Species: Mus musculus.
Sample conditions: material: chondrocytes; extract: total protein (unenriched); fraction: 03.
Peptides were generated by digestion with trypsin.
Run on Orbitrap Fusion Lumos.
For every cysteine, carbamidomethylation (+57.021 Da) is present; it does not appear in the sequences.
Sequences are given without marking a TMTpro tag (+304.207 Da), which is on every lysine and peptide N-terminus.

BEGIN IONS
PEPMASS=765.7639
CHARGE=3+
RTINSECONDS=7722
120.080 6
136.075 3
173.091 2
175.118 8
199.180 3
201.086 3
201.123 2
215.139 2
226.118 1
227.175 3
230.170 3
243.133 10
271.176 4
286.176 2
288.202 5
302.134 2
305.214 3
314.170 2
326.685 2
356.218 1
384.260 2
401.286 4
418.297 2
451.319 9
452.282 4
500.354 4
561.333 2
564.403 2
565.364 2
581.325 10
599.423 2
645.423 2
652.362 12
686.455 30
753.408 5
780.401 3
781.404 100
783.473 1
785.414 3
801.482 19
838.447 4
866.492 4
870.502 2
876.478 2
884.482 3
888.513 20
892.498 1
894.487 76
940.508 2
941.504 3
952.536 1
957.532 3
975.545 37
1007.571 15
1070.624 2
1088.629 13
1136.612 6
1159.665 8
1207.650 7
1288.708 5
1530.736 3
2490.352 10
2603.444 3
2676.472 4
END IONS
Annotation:
ion	m/z
y1 +R	175.118
y2 +I	288.202
y3 +I	401.286
y4 +V	500.354
y5 +V	599.423
y6 +S	686.455
y7 +N[+0.9840]	801.482
y8 +S	888.513
y9 +S	975.545
y10 +I	1088.629
y11 +A	1159.665
y12 +E	1288.708
b1 +F	452.282
b2 +E	581.325
b3 +A	652.362
b4 +E	781.404
b5 +I	894.487
b6 +L	1007.571
b7 +E	1136.612
b8 +A	1207.650
y2-NH3	271.176
y3-NH3	384.260
y7-H2O	783.473
y8-H2O	870.502
y9-H2O	957.532
y10-H2O	1070.624
b5-H2O	876.478
a4	753.408
a5	866.492
int(EA-CO)	173.091
int(IL-CO)	199.180
int(EA)	201.086
int(IS)	201.123
int(EI-CO)	215.139
int(IL)	227.175
int(EI)	243.133
int(SVV)	286.176
int(N[+0.9840]SV)	302.134
int(AEI)	314.170
int(EIL)	356.218
immonium F	120.080
intact tag	305.214
Candidate peptides:
- FEAEILEAISSN[+0.9840]SVVIIR, probability 0.99
PTMs: deamidation on N12; Elemental formula: C97[13C]7H172N22[15N]2O33; Error: +0.2 ppm; Intensity explained: 87%; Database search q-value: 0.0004; Protein: ATP-dependent RNA helicase A (Dhx9, O70133); Protein's organism: Mus musculus; Precursor neutral mass: 2294.270 Da; Order taken from the database: none